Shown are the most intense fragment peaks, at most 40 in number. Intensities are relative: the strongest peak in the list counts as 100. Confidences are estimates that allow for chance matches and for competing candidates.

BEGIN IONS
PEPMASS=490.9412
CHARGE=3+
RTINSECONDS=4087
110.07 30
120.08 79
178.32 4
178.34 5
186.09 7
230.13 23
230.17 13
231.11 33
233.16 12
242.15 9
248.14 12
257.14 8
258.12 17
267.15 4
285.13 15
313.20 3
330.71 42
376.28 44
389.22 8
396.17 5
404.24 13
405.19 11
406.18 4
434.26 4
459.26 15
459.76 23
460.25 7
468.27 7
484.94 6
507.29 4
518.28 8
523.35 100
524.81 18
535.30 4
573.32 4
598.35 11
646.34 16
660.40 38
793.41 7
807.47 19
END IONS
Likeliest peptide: QFFLQFHFK[TMT6plex], 0.99
Calculated mass: 1469.8022 Da
Mass error: -0.3 ppm
Matched intensity: 80%
Bonds covered: 7 of 8
Protein's organism: Homo sapiens
Neutral mass: 1469.802 Da
Stretches of unproven order: Q1-F2
Interpreted peaks: immonium H = 110.07, immonium F = 120.08, cleaved tag = 230.17, LQ internal = 242.15, a2 = 248.14, FH-CO internal = 257.14, b2-H2O = 258.12, FH internal = 285.13, y3^2+ = 330.71, y1 = 376.28, FLQ internal = 389.22, y4^2+ = 404.24, b3-H2O = 405.19, y5-NH3^2+ = 459.76, y5^2+ = 468.27, precursor-H2O^3+ = 484.94, b4-H2O = 518.28, y2 = 523.35, y6^2+ = 524.81, y7^2+ = 598.35, b5-H2O = 646.34, y3 = 660.40, b6-H2O = 793.41, y4 = 807.47

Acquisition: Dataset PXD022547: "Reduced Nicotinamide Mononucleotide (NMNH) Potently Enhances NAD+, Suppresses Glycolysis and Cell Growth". The sample comes from Homo sapiens. The sample: material: cultured cells. Enzyme: trypsin. Acquisition details: instrument Orbitrap Fusion Lumos, fragmentation HCD.